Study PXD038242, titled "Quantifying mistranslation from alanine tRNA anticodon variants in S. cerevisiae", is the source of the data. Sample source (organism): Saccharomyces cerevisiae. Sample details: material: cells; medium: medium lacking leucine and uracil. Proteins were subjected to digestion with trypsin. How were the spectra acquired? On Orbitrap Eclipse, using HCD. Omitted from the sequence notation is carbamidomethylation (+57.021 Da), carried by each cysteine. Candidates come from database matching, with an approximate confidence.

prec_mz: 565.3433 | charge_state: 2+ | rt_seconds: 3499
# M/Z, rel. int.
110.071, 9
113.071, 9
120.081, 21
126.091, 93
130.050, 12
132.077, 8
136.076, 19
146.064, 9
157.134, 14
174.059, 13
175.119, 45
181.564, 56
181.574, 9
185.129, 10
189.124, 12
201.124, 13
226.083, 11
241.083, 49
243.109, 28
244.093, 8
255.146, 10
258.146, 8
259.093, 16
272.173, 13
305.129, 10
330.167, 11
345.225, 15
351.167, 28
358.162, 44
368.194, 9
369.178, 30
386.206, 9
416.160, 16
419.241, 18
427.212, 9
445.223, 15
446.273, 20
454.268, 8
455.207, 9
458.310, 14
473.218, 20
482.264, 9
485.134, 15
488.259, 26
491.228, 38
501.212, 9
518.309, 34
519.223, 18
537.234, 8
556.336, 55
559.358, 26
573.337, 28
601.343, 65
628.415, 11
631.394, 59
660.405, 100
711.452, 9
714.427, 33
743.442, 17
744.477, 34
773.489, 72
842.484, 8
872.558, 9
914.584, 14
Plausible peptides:
1. QSK[Acetyl]IIVFPR (confidence 99%)
Modifications: acetylation on K3; Monoisotopic mass: 1128.6655 Da; Mass error: +5.8 ppm; Backbone bonds with an ion: 7 of 8; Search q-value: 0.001; Measured neutral mass: 1128.672 Da
Peak assignments: 120.081: immonium F, 126.091: immonium K(ac)-NH3, 175.119: y1, 255.146: y2-NH3, 272.173: y2, 368.194: b3-H2O, 369.178: b3-NH3, 386.206: b3, 419.241: y3, 482.264: b4-NH3, 518.309: y4, 556.336: prec-H2O++, 631.394: y5, 744.477: y6, 914.584: y7